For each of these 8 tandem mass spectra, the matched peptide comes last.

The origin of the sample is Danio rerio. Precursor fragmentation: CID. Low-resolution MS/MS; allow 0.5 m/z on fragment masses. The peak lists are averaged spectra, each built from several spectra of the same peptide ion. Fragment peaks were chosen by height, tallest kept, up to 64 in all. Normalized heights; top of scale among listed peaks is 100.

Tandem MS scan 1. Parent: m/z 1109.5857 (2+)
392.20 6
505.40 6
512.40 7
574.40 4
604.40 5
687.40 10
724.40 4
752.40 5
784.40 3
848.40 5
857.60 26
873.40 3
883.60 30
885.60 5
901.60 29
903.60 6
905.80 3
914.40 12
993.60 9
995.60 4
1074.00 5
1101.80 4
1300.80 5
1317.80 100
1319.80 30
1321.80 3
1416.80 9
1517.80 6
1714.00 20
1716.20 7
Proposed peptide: DIYLPVTVPINPDGTFTIDK
ID confidence: high, 90%
Competing matches: -
Marked peaks:
392.20 6 b3
505.40 6 b4
512.40 7 ?
574.40 4 a5
604.40 5 ?
687.40 10 ?
724.40 4 y6
752.40 5 ?
784.40 3 b7-H2O
848.40 5 ?
857.60 26 y16²⁺
873.40 3 ?
883.60 30 b8-H2O
885.60 5 ?
901.60 29 b8
903.60 6 ?
905.80 3 ?
914.40 12 y17²⁺
993.60 9 y9
995.60 4 y18²⁺
1074.00 5 ?
1101.80 4 ?
1300.80 5 y12-NH3
1317.80 100 y12
1319.80 30 ?
1321.80 3 ?
1416.80 9 y13
1517.80 6 y14
1714.00 20 y16
1716.20 7 ?

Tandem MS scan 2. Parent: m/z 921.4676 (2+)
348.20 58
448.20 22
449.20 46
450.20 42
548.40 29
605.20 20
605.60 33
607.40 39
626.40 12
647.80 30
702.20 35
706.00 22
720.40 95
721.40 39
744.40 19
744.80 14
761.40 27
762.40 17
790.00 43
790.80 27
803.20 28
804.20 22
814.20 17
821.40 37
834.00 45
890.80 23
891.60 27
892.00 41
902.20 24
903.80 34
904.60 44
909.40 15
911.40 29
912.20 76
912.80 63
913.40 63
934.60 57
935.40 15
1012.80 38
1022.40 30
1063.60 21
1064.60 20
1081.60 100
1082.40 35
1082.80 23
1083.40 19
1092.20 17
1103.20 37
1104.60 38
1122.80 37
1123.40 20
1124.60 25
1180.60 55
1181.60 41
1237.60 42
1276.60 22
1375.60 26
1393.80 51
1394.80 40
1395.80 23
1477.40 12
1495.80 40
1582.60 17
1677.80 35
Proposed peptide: NAELSFVFITDGVTSNK
ID confidence: very high, 99%
Competing matches: -
Marked peaks:
348.20 58 y3
448.20 22 ?
449.20 46 y4
450.20 42 ?
548.40 29 y5
605.20 20 ?
605.60 33 y6
607.40 39 ?
626.40 12 ?
647.80 30 ?
702.20 35 ?
706.00 22 ?
720.40 95 y7
721.40 39 y7 isotope
744.40 19 b7-NH3
744.80 14 ?
761.40 27 b7
762.40 17 b7 isotope
790.00 43 ?
790.80 27 ?
803.20 28 ?
804.20 22 ?
814.20 17 ?
821.40 37 y8
834.00 45 ?
890.80 23 ?
891.60 27 b8-NH3
892.00 41 ?
902.20 24 ?
903.80 34 ?
904.60 44 ?
909.40 15 ?
911.40 29 ?
912.20 76 parent-H2O²⁺
912.80 63 ?
913.40 63 ?
934.60 57 y9
935.40 15 y9 isotope
1012.80 38 ?
1022.40 30 ?
1063.60 21 y10-H2O
1064.60 20 ?
1081.60 100 y10
1082.40 35 y10 isotope
1082.80 23 ?
1083.40 19 ?
1092.20 17 ?
1103.20 37 ?
1104.60 38 b10-H2O
1122.80 37 b10
1123.40 20 ?
1124.60 25 ?
1180.60 55 y11
1181.60 41 y11 isotope
1237.60 42 b11
1276.60 22 b12-H2O
1375.60 26 b13-H2O
1393.80 51 b13
1394.80 40 b13 isotope
1395.80 23 ?
1477.40 12 ?
1495.80 40 ?
1582.60 17 ?
1677.80 35 b16-H2O

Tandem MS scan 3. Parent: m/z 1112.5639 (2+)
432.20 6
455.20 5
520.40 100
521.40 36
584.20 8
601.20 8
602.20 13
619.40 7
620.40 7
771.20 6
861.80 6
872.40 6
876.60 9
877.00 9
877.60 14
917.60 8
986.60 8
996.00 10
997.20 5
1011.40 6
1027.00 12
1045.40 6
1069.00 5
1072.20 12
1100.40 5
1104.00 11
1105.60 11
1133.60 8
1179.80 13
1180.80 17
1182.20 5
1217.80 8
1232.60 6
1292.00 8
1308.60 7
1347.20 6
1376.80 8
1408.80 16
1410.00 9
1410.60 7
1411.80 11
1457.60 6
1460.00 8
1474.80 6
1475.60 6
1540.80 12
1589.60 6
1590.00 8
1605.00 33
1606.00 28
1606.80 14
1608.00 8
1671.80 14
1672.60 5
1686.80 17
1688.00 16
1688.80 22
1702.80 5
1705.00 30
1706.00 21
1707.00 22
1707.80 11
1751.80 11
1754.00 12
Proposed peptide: ETEIM[Oxidation]PVTQGFNELVPLYK
ID confidence: very high, 99%
Competing matches: -
Marked peaks:
432.20 6 ?
455.20 5 b4-H2O
520.40 100 y4
521.40 36 y4 isotope
584.20 8 ?
601.20 8 ?
602.20 13 ?
619.40 7 y5
620.40 7 b5
771.20 6 ?
861.80 6 y7
872.40 6 ?
876.60 9 y15²⁺
877.00 9 ?
877.60 14 ?
917.60 8 b8
986.60 8 ?
996.00 10 ?
997.20 5 ?
1011.40 6 ?
1027.00 12 ?
1045.40 6 ?
1069.00 5 ?
1072.20 12 ?
1100.40 5 ?
1104.00 11 parent-H2O²⁺
1105.60 11 ?
1133.60 8 ?
1179.80 13 y10
1180.80 17 ?
1182.20 5 ?
1217.80 8 ?
1232.60 6 b11-NH3
1292.00 8 ?
1308.60 7 ?
1347.20 6 ?
1376.80 8 ?
1408.80 16 y12
1410.00 9 y12 isotope
1410.60 7 ?
1411.80 11 ?
1457.60 6 ?
1460.00 8 ?
1474.80 6 b13-H2O
1475.60 6 ?
1540.80 12 ?
1589.60 6 ?
1590.00 8 ?
1605.00 33 y14
1606.00 28 y14 isotope
1606.80 14 ?
1608.00 8 ?
1671.80 14 ?
1672.60 5 ?
1686.80 17 ?
1688.00 16 ?
1688.80 22 ?
1702.80 5 ?
1705.00 30 b15
1706.00 21 b15 isotope
1707.00 22 ?
1707.80 11 ?
1751.80 11 ?
1754.00 12 ?

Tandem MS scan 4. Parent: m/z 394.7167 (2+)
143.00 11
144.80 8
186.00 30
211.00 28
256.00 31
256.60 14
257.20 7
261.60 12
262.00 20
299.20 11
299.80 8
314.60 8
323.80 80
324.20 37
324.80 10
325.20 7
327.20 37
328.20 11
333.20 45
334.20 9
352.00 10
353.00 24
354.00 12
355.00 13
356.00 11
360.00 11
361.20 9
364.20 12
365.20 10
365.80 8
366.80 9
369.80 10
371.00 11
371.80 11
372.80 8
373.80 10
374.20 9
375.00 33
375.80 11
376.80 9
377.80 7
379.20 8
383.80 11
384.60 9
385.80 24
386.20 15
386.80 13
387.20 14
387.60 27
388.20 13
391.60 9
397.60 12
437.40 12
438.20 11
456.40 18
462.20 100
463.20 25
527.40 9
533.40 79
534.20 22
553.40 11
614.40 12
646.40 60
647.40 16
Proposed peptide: AALAEASR
ID confidence: very high, 99%
Competing matches: -
Marked peaks:
143.00 11 b2
144.80 8 ?
186.00 30 ?
211.00 28 ?
256.00 31 b3
256.60 14 ?
257.20 7 ?
261.60 12 ?
262.00 20 y2
299.20 11 ?
299.80 8 ?
314.60 8 ?
323.80 80 y6²⁺
324.20 37 ?
324.80 10 ?
325.20 7 ?
327.20 37 b4
328.20 11 ?
333.20 45 y3
334.20 9 ?
352.00 10 ?
353.00 24 ?
354.00 12 ?
355.00 13 ?
356.00 11 ?
360.00 11 ?
361.20 9 ?
364.20 12 ?
365.20 10 ?
365.80 8 ?
366.80 9 ?
369.80 10 ?
371.00 11 ?
371.80 11 ?
372.80 8 ?
373.80 10 ?
374.20 9 ?
375.00 33 ?
375.80 11 ?
376.80 9 ?
377.80 7 ?
379.20 8 ?
383.80 11 ?
384.60 9 ?
385.80 24 parent-H2O²⁺
386.20 15 ?
386.80 13 ?
387.20 14 ?
387.60 27 ?
388.20 13 ?
391.60 9 ?
397.60 12 ?
437.40 12 ?
438.20 11 ?
456.40 18 b5
462.20 100 y4
463.20 25 y4 isotope
527.40 9 b6
533.40 79 y5
534.20 22 ?
553.40 11 ?
614.40 12 b7
646.40 60 y6
647.40 16 y6 isotope

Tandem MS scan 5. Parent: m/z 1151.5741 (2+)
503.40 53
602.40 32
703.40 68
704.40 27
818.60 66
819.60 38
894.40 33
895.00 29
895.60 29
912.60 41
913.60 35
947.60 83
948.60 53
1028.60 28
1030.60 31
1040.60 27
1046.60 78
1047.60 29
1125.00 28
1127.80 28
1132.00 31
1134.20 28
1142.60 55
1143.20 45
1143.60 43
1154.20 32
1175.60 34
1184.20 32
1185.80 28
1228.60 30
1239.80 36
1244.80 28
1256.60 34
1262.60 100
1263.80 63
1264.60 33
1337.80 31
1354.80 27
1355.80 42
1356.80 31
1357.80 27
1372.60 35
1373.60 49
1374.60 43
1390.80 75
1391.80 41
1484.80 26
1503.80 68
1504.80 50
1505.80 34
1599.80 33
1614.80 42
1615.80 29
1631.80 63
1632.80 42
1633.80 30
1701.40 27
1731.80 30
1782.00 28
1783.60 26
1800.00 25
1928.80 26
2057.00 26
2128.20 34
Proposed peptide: LETDLVQIQSEVEDTVQEAR
ID confidence: very high, 99%
Competing matches: -
Marked peaks:
503.40 53 y4
602.40 32 y5
703.40 68 y6
704.40 27 y6 isotope
818.60 66 y7
819.60 38 y7 isotope
894.40 33 ?
895.00 29 ?
895.60 29 ?
912.60 41 b8
913.60 35 ?
947.60 83 y8
948.60 53 y8 isotope
1028.60 28 y9-H2O
1030.60 31 y18²⁺
1040.60 27 b9
1046.60 78 y9
1047.60 29 y9 isotope
1125.00 28 ?
1127.80 28 b10
1132.00 31 ?
1134.20 28 ?
1142.60 55 parent-H2O²⁺
1143.20 45 ?
1143.60 43 ?
1154.20 32 ?
1175.60 34 y10
1184.20 32 ?
1185.80 28 ?
1228.60 30 ?
1239.80 36 ?
1244.80 28 y11-H2O
1256.60 34 b11
1262.60 100 y11
1263.80 63 ?
1264.60 33 ?
1337.80 31 b12-H2O
1354.80 27 ?
1355.80 42 b12
1356.80 31 b12 isotope
1357.80 27 ?
1372.60 35 ?
1373.60 49 ?
1374.60 43 ?
1390.80 75 y12
1391.80 41 y12 isotope
1484.80 26 b13
1503.80 68 y13
1504.80 50 y13 isotope
1505.80 34 ?
1599.80 33 b14
1614.80 42 ?
1615.80 29 ?
1631.80 63 y14
1632.80 42 y14 isotope
1633.80 30 ?
1701.40 27 ?
1731.80 30 ?
1782.00 28 b16-H2O
1783.60 26 ?
1800.00 25 b16
1928.80 26 ?
2057.00 26 b18
2128.20 34 b19

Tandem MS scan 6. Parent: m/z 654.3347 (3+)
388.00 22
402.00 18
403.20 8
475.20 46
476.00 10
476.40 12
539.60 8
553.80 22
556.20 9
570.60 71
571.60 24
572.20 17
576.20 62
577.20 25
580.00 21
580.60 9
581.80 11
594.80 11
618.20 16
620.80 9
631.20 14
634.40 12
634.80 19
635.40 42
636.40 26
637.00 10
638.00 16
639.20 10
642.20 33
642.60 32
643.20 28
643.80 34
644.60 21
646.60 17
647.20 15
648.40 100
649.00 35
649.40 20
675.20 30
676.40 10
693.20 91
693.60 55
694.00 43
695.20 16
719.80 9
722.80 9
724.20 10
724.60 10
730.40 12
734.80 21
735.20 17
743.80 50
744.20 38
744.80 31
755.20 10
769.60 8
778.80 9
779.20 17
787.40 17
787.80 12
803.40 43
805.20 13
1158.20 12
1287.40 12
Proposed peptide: IPEISIADM[Oxidation]TAQVTSPSGK
ID confidence: high, 90%
Competing matches: -
Marked peaks:
388.00 22 y4
402.00 18 ?
403.20 8 ?
475.20 46 y5
476.00 10 ?
476.40 12 ?
539.60 8 ?
553.80 22 ?
556.20 9 ?
570.60 71 ?
571.60 24 ?
572.20 17 ?
576.20 62 y6
577.20 25 y6 isotope
580.00 21 b11²⁺
580.60 9 ?
581.80 11 ?
594.80 11 ?
618.20 16 ?
620.80 9 ?
631.20 14 ?
634.40 12 ?
634.80 19 b12-H2O²⁺
635.40 42 ?
636.40 26 ?
637.00 10 ?
638.00 16 ?
639.20 10 ?
642.20 33 ?
642.60 32 ?
643.20 28 ?
643.80 34 b12²⁺
644.60 21 ?
646.60 17 ?
647.20 15 ?
648.40 100 parent-H2O³⁺
649.00 35 ?
649.40 20 ?
675.20 30 y7
676.40 10 ?
693.20 91 b13²⁺
693.60 55 ?
694.00 43 ?
695.20 16 ?
719.80 9 ?
722.80 9 ?
724.20 10 b7
724.60 10 ?
730.40 12 ?
734.80 21 b14-H2O²⁺
735.20 17 ?
743.80 50 b14²⁺
744.20 38 ?
744.80 31 ?
755.20 10 y15²⁺
769.60 8 ?
778.80 9 ?
779.20 17 ?
787.40 17 b15²⁺
787.80 12 ?
803.40 43 y8
805.20 13 ?
1158.20 12 ?
1287.40 12 ?

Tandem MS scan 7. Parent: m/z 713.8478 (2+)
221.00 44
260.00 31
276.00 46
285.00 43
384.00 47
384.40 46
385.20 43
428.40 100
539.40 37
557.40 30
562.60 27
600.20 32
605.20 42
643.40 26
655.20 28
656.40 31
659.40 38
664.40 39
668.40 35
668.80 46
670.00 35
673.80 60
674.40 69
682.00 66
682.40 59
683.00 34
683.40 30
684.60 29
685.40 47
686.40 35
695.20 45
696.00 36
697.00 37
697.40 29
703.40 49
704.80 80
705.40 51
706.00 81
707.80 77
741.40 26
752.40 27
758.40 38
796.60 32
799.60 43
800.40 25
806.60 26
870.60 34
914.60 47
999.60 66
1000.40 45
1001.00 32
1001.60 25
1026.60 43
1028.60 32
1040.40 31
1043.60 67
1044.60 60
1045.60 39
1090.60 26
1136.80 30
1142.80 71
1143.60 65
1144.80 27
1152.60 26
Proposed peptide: M[Oxidation]HVEDLEEPALK
ID confidence: very high, 99%
Competing matches: -
Marked peaks:
221.00 44 ?
260.00 31 ?
276.00 46 ?
285.00 43 ?
384.00 47 ?
384.40 46 b3
385.20 43 ?
428.40 100 y4
539.40 37 ?
557.40 30 y5
562.60 27 ?
600.20 32 ?
605.20 42 ?
643.40 26 ?
655.20 28 ?
656.40 31 ?
659.40 38 ?
664.40 39 ?
668.40 35 ?
668.80 46 ?
670.00 35 ?
673.80 60 ?
674.40 69 ?
682.00 66 ?
682.40 59 ?
683.00 34 ?
683.40 30 ?
684.60 29 ?
685.40 47 ?
686.40 35 ?
695.20 45 ?
696.00 36 ?
697.00 37 ?
697.40 29 ?
703.40 49 ?
704.80 80 parent-H2O²⁺
705.40 51 ?
706.00 81 ?
707.80 77 ?
741.40 26 b6
752.40 27 ?
758.40 38 ?
796.60 32 ?
799.60 43 y7
800.40 25 y7 isotope
806.60 26 ?
870.60 34 b7
914.60 47 y8
999.60 66 b8
1000.40 45 b8 isotope
1001.00 32 ?
1001.60 25 ?
1026.60 43 ?
1028.60 32 ?
1040.40 31 ?
1043.60 67 y9
1044.60 60 ?
1045.60 39 ?
1090.60 26 ?
1136.80 30 ?
1142.80 71 y10
1143.60 65 ?
1144.80 27 ?
1152.60 26 ?

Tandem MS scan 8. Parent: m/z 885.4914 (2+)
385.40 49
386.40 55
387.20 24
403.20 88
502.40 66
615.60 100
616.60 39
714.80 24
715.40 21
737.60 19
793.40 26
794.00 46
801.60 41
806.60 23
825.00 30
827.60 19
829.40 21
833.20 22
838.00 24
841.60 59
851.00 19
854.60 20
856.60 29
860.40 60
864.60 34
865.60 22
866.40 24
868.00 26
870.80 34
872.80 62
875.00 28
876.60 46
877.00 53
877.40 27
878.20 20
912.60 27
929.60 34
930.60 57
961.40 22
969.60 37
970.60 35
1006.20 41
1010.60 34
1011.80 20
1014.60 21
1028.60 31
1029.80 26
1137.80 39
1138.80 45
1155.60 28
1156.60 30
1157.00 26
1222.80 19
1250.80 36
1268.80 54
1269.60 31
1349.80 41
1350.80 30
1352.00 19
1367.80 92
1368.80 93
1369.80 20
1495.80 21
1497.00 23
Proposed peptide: AITAEQQVQSVLVQQK
ID confidence: very high, 99%
Competing matches: -
Marked peaks:
385.40 49 y3-H2O
386.40 55 ?
387.20 24 ?
403.20 88 y3
502.40 66 y4
615.60 100 y5
616.60 39 y5 isotope
714.80 24 ?
715.40 21 ?
737.60 19 ?
793.40 26 ?
794.00 46 ?
801.60 41 y7
806.60 23 ?
825.00 30 ?
827.60 19 ?
829.40 21 ?
833.20 22 ?
838.00 24 ?
841.60 59 b8
851.00 19 ?
854.60 20 ?
856.60 29 ?
860.40 60 ?
864.60 34 ?
865.60 22 ?
866.40 24 ?
868.00 26 ?
870.80 34 ?
872.80 62 ?
875.00 28 ?
876.60 46 parent-H2O²⁺
877.00 53 ?
877.40 27 ?
878.20 20 ?
912.60 27 y8-NH3
929.60 34 y8
930.60 57 ?
961.40 22 ?
969.60 37 b9
970.60 35 ?
1006.20 41 ?
1010.60 34 ?
1011.80 20 ?
1014.60 21 ?
1028.60 31 y9
1029.80 26 ?
1137.80 39 ?
1138.80 45 ?
1155.60 28 b11
1156.60 30 ?
1157.00 26 ?
1222.80 19 ?
1250.80 36 b12-H2O
1268.80 54 b12
1269.60 31 ?
1349.80 41 b13-H2O
1350.80 30 ?
1352.00 19 ?
1367.80 92 b13
1368.80 93 b13 isotope
1369.80 20 ?
1495.80 21 b14
1497.00 23 b14 isotope